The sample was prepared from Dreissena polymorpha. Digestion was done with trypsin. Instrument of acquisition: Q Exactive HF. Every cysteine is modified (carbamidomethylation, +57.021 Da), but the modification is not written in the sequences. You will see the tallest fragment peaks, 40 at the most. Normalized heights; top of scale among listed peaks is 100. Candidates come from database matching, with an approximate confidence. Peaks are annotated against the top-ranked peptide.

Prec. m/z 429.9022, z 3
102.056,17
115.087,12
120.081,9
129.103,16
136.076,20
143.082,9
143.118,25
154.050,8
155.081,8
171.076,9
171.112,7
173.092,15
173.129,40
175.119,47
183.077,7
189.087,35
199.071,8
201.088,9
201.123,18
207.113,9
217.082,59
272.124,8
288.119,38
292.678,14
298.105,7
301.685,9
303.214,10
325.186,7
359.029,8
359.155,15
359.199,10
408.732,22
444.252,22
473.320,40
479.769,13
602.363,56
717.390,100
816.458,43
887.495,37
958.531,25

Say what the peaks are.
ion	m/z
y1	175.12
y2	303.21
y4	473.32
y5	602.36
y5(2+)	301.69
y6	717.39
y6(2+)	359.20
y7	816.46
y7(2+)	408.73
y8	887.50
y8(2+)	444.25
y9	958.53
y9(2+)	479.77
b2	201.12
y5-H2O(2+)	292.68
a2	173.13
int. AA-CO	115.09
int. AA	143.08
int. AV-CO	143.12
int. AV	171.11
int. EA-CO	173.09
int. EA-H2O	183.08
int. SE-CO	189.09
int. SE-H2O	199.07
int. EA	201.09
int. SE	217.08
int. EAA	272.12
int. SEA	288.12
int. SEAA	359.16
immonium E	102.06

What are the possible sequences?
LSEAAVDEGLKR (near certain)

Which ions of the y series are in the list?
y1, y2, y4, y5, y6, y7, y8 and y9.

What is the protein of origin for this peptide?
Uncharacterized protein (DPMN_084086, A0A9D4BI99), residues 197 to 208.